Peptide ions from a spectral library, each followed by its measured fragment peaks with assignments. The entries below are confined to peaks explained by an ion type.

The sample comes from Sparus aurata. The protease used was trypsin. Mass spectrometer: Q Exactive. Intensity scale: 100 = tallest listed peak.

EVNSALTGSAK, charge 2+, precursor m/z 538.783
<peaks>
84.045; I=11 <imm E-H2O>
84.081; I=11 <imm K-NH3>
86.097; I=30 <imm L/I>
87.056; I=23 <imm N>
102.055; I=15 <a1>
129.102; I=16 <y1-H2O>
130.086; I=8 <y1-NH3>
131.081; I=2 <SA-CO internal>
147.113; I=14 <y1>
159.076; I=4 <SA internal>
174.087; I=10 <NS-CO internal>
184.072; I=8 <NS-H2O internal>
200.139; I=2 <y2-H2O>
201.123; I=100 <a2>
202.082; I=17 <NS internal>
211.107; I=27 <b2-H2O>
214.118; I=4 <VN internal>
215.139; I=11 <LT internal>
218.150; I=11 <y2>
228.097; I=7 <TGS-H2O internal>
229.118; I=18 <b2>
246.108; I=3 <TGS internal>
254.149; I=3 <SAL-H2O internal>
255.109; I=4 <NSA-H2O internal>
272.159; I=2 <SAL internal>
273.119; I=8 <NSA internal>
286.175; I=2 <ALT internal>
305.181; I=9 <y3>
325.150; I=18 <b3-H2O>
343.160; I=2 <b3>
344.193; I=5 <y4-H2O>
362.203; I=26 <y4>
386.203; I=2 <NSAL internal>
412.182; I=11 <b4-H2O>
415.721; I=3 <y9-H2O++>
445.239; I=3 <y5-H2O>
463.250; I=58 <y5>
483.222; I=3 <b5-H2O>
558.325; I=3 <y6-H2O>
576.334; I=45 <y6>
629.361; I=2 <y7-H2O>
647.371; I=29 <y7>
716.390; I=4 <y8-H2O>
734.401; I=23 <y8>
830.432; I=4 <y9-H2O>
831.421; I=5 <y9-NH3>
848.445; I=22 <y9>
</peaks>
Probability: 0.99

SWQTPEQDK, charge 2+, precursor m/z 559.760
<peaks>
84.045; I=35 <imm E-H2O>
84.081; I=35 <imm K-NH3>
101.071; I=50 <imm Q>
102.055; I=13 <imm E>
129.102; I=20 <y1-H2O>
130.086; I=17 <y1-NH3>
147.113; I=21 <y1>
159.091; I=10 <imm W>
246.123; I=100 <a2>
274.118; I=52 <b2>
308.650; I=9 <y5++>
355.160; I=10 <PEQ internal>
373.170; I=10 <y3-NH3>
390.198; I=15 <y3>
470.189; I=14 <PEQD internal>
598.284; I=6 <y5-H2O>
616.294; I=65 <y5>
717.340; I=33 <y6>
827.388; I=8 <y7-H2O>
828.370; I=35 <y7-NH3>
845.393; I=16 <y7>
</peaks>
Probability: 0.99

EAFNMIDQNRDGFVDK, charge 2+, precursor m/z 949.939
<peaks>
147.112; I=90 <y1>
173.091; I=56 <a2>
183.075; I=26 <b2-H2O>
201.086; I=83 <b2>
244.127; I=26 <y2-H2O>
262.139; I=99 <y2>
348.154; I=27 <b3>
361.206; I=42 <y3>
444.185; I=22 <b4-H2O>
565.294; I=46 <y5>
776.358; I=24 <y13++>
885.417; I=32 <y15++>
940.934; I=59 <precursor-H2O++>
1061.497; I=26 <y9-NH3>
1078.519; I=32 <y9>
1193.546; I=100 <y10>
1288.609; I=25 <y11-H2O>
1306.636; I=73 <y11>
1334.573; I=38 <b11>
1437.671; I=36 <y12>
1551.712; I=33 <y13>
1552.710; I=45 <y13 M+1>
</peaks>
Probability: 0.99

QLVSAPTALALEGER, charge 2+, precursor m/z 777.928
<peaks>
175.118; I=10 <y1>
214.154; I=36 <a2>
224.138; I=18 <b2-H2O>
225.123; I=5 <b2-NH3>
240.133; I=4 <VSA-H2O internal>
242.149; I=29 <b2>
258.144; I=5 <VSA internal>
287.133; I=3 <y2-NH3>
323.206; I=9 <b3-H2O>
324.190; I=9 <b3-NH3>
341.216; I=17 <b3>
361.181; I=9 <y3>
410.238; I=4 <b4-H2O>
411.219; I=5 <b4-NH3>
454.262; I=4 <PTALA internal>
481.274; I=5 <b5-H2O>
528.785; I=7 <y10++>
603.304; I=5 <y5>
674.343; I=9 <y6>
768.919; I=15 <precursor-H2O++>
787.429; I=7 <y7>
858.464; I=5 <y8>
959.511; I=11 <y9>
1056.563; I=100 <y10>
1127.599; I=15 <y11>
1214.631; I=48 <y12>
1313.700; I=31 <y13>
</peaks>
Probability: 0.99